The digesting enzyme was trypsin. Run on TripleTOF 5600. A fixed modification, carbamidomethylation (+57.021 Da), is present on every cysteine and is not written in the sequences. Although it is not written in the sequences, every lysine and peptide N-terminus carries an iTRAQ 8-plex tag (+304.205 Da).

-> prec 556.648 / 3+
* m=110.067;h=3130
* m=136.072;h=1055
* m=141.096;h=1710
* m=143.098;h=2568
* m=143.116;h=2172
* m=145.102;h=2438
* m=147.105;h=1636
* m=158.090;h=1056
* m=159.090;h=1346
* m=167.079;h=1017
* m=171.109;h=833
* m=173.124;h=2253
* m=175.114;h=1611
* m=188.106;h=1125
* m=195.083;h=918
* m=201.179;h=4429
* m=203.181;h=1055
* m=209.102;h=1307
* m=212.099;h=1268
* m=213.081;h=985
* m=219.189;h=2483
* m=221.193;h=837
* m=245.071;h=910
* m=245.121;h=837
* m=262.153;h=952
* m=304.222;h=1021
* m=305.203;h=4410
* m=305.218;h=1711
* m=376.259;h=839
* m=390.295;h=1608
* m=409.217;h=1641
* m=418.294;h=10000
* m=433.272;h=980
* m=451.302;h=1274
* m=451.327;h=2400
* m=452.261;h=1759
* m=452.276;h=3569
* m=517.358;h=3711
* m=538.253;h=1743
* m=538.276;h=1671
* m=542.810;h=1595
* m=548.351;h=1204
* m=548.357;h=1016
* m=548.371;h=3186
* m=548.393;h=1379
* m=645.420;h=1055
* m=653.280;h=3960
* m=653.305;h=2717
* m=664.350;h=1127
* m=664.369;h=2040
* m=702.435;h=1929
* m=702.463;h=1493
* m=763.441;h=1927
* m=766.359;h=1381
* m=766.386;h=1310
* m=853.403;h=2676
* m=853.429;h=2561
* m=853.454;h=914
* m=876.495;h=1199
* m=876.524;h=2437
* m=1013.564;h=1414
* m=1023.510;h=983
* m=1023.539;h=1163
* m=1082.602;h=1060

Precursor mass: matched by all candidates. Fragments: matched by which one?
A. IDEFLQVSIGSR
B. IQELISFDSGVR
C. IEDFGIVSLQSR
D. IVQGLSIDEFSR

Option D.

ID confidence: high, 99%
Marked peaks: y1-NH3 at 158.090; y2-NH3 at 245.121; y2 at 262.153; a1 at 390.295; y3 at 409.217; b1 at 418.294; b2 at 517.358; y4 at 538.253; b3 at 645.420; y5 at 653.280; b4 at 702.435; y6 at 766.386; y7 at 853.403; y9 at 1023.510